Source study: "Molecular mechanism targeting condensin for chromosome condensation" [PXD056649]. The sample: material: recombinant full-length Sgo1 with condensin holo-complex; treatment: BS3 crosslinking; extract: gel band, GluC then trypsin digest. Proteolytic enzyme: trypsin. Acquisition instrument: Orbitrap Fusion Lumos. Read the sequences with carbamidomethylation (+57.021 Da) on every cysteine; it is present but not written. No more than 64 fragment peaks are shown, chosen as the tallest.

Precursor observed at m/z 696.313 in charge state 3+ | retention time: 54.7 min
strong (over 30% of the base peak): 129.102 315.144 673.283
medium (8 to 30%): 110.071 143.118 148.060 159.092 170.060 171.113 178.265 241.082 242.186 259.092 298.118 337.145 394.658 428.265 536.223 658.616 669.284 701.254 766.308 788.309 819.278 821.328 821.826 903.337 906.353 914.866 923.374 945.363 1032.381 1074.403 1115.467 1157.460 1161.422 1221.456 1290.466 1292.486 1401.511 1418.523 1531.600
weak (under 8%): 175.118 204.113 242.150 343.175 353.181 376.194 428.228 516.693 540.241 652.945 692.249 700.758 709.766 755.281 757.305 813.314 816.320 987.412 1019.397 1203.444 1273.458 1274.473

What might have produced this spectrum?
IKWQLQEEEDDHCNSR [0.99]

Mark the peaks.
| m/z | ion |
|---|---|
| 110.071 | imm. H |
| 159.092 | imm. W |
| 175.118 | y1 |
| 241.082 | internal EE-H2O |
| 242.150 | internal QL |
| 242.186 | b2 |
| 259.092 | internal EE |
| 315.144 | internal WQ |
| 337.145 | y5++ |
| 376.194 | y3 |
| 394.658 | y6++ |
| 428.228 | internal WQL |
| 428.265 | b3 |
| 516.693 | y8++ |
| 536.223 | y4 |
| 658.616 | y15+++ |
| 673.283 | y5 |
| 700.758 | y11-H2O++ |
| 701.254 | y11-NH3++ |
| 709.766 | y11++ |
| 757.305 | y12-H2O++ |
| 766.308 | y12++ |
| 788.309 | y6 |
| 821.328 | y13-H2O++ |
| 821.826 | y13-NH3++ |
| 903.337 | y7 |
| 914.866 | y14-NH3++ |
| 923.374 | y14++ |
| 1032.381 | y8 |
| 1161.422 | y9 |
| 1290.466 | y10 |
| 1418.523 | y11 |
| 1531.600 | y12 |